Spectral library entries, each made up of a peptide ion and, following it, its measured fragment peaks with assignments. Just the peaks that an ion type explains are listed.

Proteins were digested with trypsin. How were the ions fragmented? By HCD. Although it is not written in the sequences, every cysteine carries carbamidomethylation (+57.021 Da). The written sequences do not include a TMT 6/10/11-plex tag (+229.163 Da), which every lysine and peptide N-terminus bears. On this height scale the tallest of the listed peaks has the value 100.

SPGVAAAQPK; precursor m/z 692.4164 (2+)
155.080 8 <PG internal>
172.107 2 <AQ-CO internal>
200.102 2 <AQ internal>
230.169 100 <tag ion>
254.149 8 <PGV internal>
289.206 22 <a1>
317.200 47 <b1>
325.185 7 <PGVA internal>
342.175 2 <AAAQ internal>
368.191 2 <AAQP internal>
376.273 28 <y1>
396.222 7 <PGVAA internal>
467.259 9 <PGVAAA internal>
471.273 10 <b3>
473.325 97 <y2>
534.320 2 <y9++>
542.345 12 <a4>
570.341 19 <b4>
583.373 5 <y3-H2O>
584.355 10 <y3-NH3>
601.382 11 <y3>
613.382 3 <a5>
641.377 18 <b5>
672.419 15 <y4>
683.410 3 <parent-H2O++>
683.903 3 <parent-NH3++>
684.419 4 <a6>
712.413 23 <b6>
726.429 2 <y5-NH3>
743.456 12 <y5>
755.455 3 <a7>
783.450 20 <b7>
797.464 1 <y6-NH3>
814.492 16 <y6>
883.513 5 <a8>
893.496 3 <b8-H2O>
911.508 29 <b8>
913.560 3 <y7>
970.584 4 <y8>
1050.611 3 <y9-NH3>
1067.633 29 <y9>
Confidence in the match: firm, 99%

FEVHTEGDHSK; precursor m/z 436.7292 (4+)
110.070 100 <Imm-H>
120.080 4 <Imm-F>
203.101 3 <TE-CO internal>
225.096 1 <HS internal>
230.169 16 <tag ion>
231.096 2 <TE internal>
239.112 2 <HT internal>
291.680 3 <y3-H2O++>
300.685 3 <y3++>
349.241 4 <a1>
371.705 4 <b4++>
376.274 16 <y1>
377.236 10 <b1>
377.703 2 <y5-H2O++>
386.708 2 <y5++>
413.223 1 <b5-H2O++>
422.229 2 <b5++>
442.224 2 <y6-H2O++>
445.295 1 <y2-H2O>
463.305 24 <y2>
478.283 10 <a2>
486.751 1 <b6++>
492.749 1 <y7-H2O++>
501.753 3 <y7++>
506.278 31 <b2>
563.768 5 <b8-H2O++>
572.774 3 <b8++>
577.350 6 <a3>
582.353 1 <y3-H2O>
600.362 4 <y3>
605.345 16 <b3>
742.402 2 <b4>
772.405 2 <y5>
Confidence in the match: firm, 99%

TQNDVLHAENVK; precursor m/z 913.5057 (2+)
110.070 19 <Imm-H>
209.102 4 <HA internal>
230.169 82 <tag ion>
251.149 3 <LH internal>
303.221 7 <a1>
331.216 20 <b1>
376.273 49 <y1>
431.278 4 <a2>
452.186 4 <HAEN internal>
459.273 10 <b2>
475.341 14 <y2>
519.279 6 <b7++>
545.320 3 <a3>
554.797 3 <b8++>
572.359 3 <y3-NH3>
573.316 8 <b3>
589.383 21 <y3>
619.318 6 <b9++>
671.314 3 <b4-NH3>
676.339 5 <b10++>
688.341 100 <b4>
700.412 4 <y4-H2O>
718.424 23 <y4>
759.414 6 <a5>
769.394 4 <b5-H2O>
770.384 3 <b5-NH3>
787.408 50 <b5>
789.460 42 <y5>
872.497 10 <a6>
882.485 6 <b6-H2O>
883.470 3 <b6-NH3>
900.491 54 <b6>
904.501 8 <parent-H2O++>
904.993 15 <parent-NH3++>
909.491 3 <y6-NH3>
926.518 37 <y6>
1009.556 13 <a7>
1037.550 31 <b7>
1039.601 19 <y7>
1108.586 11 <b8>
1138.670 14 <y8>
1209.634 3 <a9>
1237.630 10 <b9>
1253.694 5 <y9>
1323.670 3 <a10>
1351.670 15 <b10>
1367.739 5 <y10>
1422.746 3 <a11>
1450.740 8 <b11>
1478.771 3 <y11-NH3>
Confidence in the match: firm, 99%